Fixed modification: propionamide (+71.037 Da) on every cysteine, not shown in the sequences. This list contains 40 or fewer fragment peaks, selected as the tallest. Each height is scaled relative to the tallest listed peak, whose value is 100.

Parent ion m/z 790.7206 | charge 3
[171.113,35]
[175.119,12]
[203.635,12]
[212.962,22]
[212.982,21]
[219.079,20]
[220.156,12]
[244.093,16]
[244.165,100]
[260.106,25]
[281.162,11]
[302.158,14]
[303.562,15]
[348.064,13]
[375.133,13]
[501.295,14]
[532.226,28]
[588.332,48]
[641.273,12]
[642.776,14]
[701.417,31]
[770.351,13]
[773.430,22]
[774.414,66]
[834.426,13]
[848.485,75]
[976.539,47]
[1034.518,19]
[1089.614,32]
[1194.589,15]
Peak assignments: 244.165 y2; 848.485 y8; 588.332 y6; 976.539 y9; 171.113 b2; 1089.614 y10; 701.417 y7; 260.106 internal MQ; 219.079 internal M[+15.9949]A; 244.093 internal QD; 302.158 b3; 501.295 y5; 375.133 internal MQD; 770.351 b8-18
Candidate peptides:
* VAMQDATAQM[+15.9949]AM[+15.9949]LQFISSGLPK (85%)
Formula: C101H168N26O33S3
Mass error: -1.2 ppm
Organism: Bos taurus
Order not shown by the fragments: V1-A2, Q4-M12, S18-L20, P21-K22

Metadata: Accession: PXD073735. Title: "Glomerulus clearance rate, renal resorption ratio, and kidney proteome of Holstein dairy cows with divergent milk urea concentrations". Source organism: Bos taurus. Conditions of this sample: strain: German Holstein; material: kidney cortex and medulla; medium: total mixed ration, 15% crude protein. Proteins were proteolysed with trypsin. Acquisition was done on Q Exactive HF.